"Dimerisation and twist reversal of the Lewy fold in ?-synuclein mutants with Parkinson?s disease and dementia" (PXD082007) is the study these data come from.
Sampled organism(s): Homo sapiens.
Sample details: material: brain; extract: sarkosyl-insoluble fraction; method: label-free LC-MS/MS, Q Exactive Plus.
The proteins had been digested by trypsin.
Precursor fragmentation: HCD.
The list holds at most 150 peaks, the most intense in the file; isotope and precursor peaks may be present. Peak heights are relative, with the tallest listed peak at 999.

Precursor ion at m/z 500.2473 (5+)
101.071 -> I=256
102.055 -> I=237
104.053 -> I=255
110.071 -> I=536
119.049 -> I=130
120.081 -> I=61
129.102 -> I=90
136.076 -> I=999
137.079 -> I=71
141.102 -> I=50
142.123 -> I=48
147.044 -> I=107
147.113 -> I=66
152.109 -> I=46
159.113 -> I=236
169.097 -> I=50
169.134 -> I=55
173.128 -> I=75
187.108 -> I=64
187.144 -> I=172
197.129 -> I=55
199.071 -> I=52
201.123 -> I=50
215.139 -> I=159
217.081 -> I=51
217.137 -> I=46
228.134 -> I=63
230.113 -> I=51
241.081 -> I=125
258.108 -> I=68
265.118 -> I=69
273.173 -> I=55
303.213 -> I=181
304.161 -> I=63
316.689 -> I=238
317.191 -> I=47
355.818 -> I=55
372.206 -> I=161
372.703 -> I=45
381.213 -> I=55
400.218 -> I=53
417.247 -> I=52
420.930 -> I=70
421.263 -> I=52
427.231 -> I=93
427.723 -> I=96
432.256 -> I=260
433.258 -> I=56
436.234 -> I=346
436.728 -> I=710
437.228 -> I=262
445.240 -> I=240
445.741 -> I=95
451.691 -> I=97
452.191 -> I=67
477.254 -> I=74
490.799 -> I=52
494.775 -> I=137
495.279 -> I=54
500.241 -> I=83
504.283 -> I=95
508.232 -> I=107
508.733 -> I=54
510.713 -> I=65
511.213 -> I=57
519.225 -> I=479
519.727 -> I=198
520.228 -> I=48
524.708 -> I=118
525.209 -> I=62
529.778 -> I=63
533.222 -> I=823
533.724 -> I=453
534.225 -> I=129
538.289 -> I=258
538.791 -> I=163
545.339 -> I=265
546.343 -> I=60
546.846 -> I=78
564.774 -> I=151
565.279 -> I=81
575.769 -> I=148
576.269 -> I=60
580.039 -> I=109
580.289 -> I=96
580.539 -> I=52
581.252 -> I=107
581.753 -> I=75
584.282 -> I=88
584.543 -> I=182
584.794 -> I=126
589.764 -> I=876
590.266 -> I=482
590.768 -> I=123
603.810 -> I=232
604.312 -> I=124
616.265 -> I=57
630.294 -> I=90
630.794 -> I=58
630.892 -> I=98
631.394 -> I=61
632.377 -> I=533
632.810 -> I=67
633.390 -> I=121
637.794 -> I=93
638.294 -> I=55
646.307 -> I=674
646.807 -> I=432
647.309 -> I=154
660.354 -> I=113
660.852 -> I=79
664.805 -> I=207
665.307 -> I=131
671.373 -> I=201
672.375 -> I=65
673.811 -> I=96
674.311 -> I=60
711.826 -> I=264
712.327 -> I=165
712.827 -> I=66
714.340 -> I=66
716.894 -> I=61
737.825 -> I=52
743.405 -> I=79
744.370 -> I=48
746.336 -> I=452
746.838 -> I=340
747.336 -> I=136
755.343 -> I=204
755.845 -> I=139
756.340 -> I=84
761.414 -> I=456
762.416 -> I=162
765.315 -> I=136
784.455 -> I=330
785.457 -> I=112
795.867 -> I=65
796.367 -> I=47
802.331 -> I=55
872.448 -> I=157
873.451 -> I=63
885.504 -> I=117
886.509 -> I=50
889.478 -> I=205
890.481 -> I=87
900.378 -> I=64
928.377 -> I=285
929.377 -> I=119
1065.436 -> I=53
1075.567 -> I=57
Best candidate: YERDSNYHLLMSVQESLERK, high, 99%
Chemical formula: C107H169N31O36S
Bonds covered: 14 of 19
From protein: Glutamate dehydrogenase 1, mitochondrial (GLUD1, P00367)
Protein positions: 458-477
Precursor neutral mass: 2496.200 Da
Stretches of unproven order: Y1-N6
Annotation: 147.113 is y1 | 303.213 is y2 | 152.109 is y2(2+) | 432.256 is y3 | 545.339 is y4 | 273.173 is y4(2+) | 632.377 is y5 | 316.689 is y5(2+) | 761.414 is y6 | 381.213 is y6(2+) | 889.478 is y7 | 445.240 is y7(2+) | 494.775 is y8(2+) | 1075.567 is y9 | 538.289 is y9(2+) | 603.810 is y10(2+) | 660.354 is y11(2+) | 716.894 is y12(2+) | 765.315 is b6 | 928.377 is b7 | 1065.436 is b8 | 533.222 is b8(2+) | 355.818 is b8(3+) | 589.764 is b9(2+) | 646.307 is b10(2+) | 711.826 is b11(2+) | 755.343 is b12(2+) | 129.102 is y1-H2O | 743.405 is y6-H2O | 372.206 is y6-H2O(2+) | 872.448 is y7-NH3 | 436.234 is y7-H2O(2+) | 436.728 is y7-NH3(2+) | 529.778 is y9-NH3(2+) | 524.708 is b8-NH3(2+) | 581.252 is b9-NH3(2+) | 637.794 is b10-NH3(2+) | 746.336 is b12-H2O(2+) | 795.867 is b13-H2O(2+) | 265.118 is a2 | 900.378 is a7 | 159.113 is int SV-CO | 169.097 is int SV-H2O | 173.128 is int SL-CO | 187.108 is int SV | 199.071 is int ES-H2O | 201.123 is int SL | 217.081 is int ES | 228.134 is int VQ | 230.113 is int QE-CO | 258.108 is int QE | 101.071 is imm(Q) | 102.055 is imm(E) | 104.053 is imm(M) | 110.071 is imm(H) | 136.076 is imm(Y) | 137.079 is imm(Y) M+1 | 317.191 is y5(2+) M+1 | 433.258 is y3 M+1 | 437.228 is y7-NH3(2+) M+1 | 445.741 is y7(2+) M+1 | 495.279 is y8(2+) M+1 | 525.209 is b8-NH3(2+) M+1 | 533.724 is b8(2+) M+1 | 534.225 is b8(2+) M+2 | 538.791 is y9(2+) M+1 | 546.343 is y4 M+1 | 581.753 is b9-NH3(2+) M+1 | 590.266 is b9(2+) M+1 | 590.768 is b9(2+) M+2 | 604.312 is y10(2+) M+1 | 638.294 is b10-NH3(2+) M+1 | 646.807 is b10(2+) M+1 | 647.309 is b10(2+) M+2 | 660.852 is y11(2+) M+1 | 712.327 is b11(2+) M+1 | 712.827 is b11(2+) M+2 | 746.838 is b12-H2O(2+) M+1 | 747.336 is b12-H2O(2+) M+2 | 755.845 is b12(2+) M+1 | 756.340 is b12(2+) M+2 | 762.416 is y6 M+1 | 796.367 is b13-H2O(2+) M+1 | 873.451 is y7-NH3 M+1 | 890.481 is y7 M+1 | 929.377 is b7 M+1